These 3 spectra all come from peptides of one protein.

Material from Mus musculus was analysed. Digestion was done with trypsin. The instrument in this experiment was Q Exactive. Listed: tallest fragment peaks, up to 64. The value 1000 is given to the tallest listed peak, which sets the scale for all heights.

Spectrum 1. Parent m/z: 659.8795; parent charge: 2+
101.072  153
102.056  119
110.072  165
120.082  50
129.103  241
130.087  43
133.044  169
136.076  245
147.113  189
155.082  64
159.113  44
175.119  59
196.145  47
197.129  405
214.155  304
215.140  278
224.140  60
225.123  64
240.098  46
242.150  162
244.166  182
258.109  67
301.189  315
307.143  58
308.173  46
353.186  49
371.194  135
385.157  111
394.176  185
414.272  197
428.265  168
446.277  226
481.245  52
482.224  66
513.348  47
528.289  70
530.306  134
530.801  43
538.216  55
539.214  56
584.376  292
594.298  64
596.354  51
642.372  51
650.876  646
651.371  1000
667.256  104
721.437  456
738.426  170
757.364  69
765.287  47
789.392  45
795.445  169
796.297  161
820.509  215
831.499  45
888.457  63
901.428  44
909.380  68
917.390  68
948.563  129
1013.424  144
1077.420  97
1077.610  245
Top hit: QLEQVHAVIGPK
How sure: 0.99
Alternative assignments: none in contention
What each peak is:
  101.072 a1+
  102.056 immonium E
  110.072 immonium H
  129.103 y1-H2O+
  130.087 y1-NH3+
  147.113 y1+
  155.082 internal GP
  214.155 a2+
  224.140 b2-H2O+
  225.123 b2-NH3+
  240.098 internal EQ-H2O
  242.150 b2+
  244.166 y2+
  258.109 internal EQ
  301.189 y3+
  308.173 internal VHA
  353.186 b3-H2O+
  371.194 b3+
  414.272 y4+
  481.245 b4-H2O+
  482.224 b4-NH3+
  530.306 y10-H2O++
  530.801 y10-NH3++
  584.376 y6+
  650.876 precursor-H2O++
  651.371 precursor-NH3++
  721.437 y7+
  789.392 b7-NH3+
  820.509 y8+
  888.457 b8-NH3+
  948.563 y9+
  1077.610 y10+

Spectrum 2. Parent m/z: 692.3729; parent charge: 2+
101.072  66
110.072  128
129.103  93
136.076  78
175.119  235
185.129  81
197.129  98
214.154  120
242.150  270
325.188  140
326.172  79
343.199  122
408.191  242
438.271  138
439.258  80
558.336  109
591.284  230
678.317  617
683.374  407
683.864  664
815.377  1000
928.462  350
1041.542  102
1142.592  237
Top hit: QLTLLHSNTNSR
How sure: 0.99
Alternative assignments: none in contention
What each peak is:
  101.072 a1+
  110.072 immonium H
  175.119 y1+
  214.154 a2+
  242.150 b2+
  325.188 b3-H2O+
  326.172 b3-NH3+
  343.199 b3+
  408.191 y7++
  438.271 b4-H2O+
  439.258 b4-NH3+
  591.284 y5+
  678.317 y6+
  683.864 precursor-NH3++
  815.377 y7+
  928.462 y8+
  1041.542 y9+
  1142.592 y10+

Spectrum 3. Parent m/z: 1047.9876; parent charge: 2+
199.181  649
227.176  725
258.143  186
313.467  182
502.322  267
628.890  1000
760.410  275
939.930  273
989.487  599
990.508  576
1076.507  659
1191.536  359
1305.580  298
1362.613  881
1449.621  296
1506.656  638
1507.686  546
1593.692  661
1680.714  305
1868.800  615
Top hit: IISTSSGSGNDSGGDEELLEK
How sure: 0.99
Alternative assignments: none in contention
What each peak is:
  199.181 a2+
  227.176 b2+
  258.143 y2-H2O+
  502.322 y4+
  760.410 y6+
  989.487 y9+
  1076.507 y10+
  1191.536 y11+
  1305.580 y12+
  1362.613 y13+
  1449.621 y14+
  1506.656 y15+
  1680.714 y17+
  1868.800 y19+

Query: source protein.
Protein prune homolog 2 (Prune2, Q52KR3).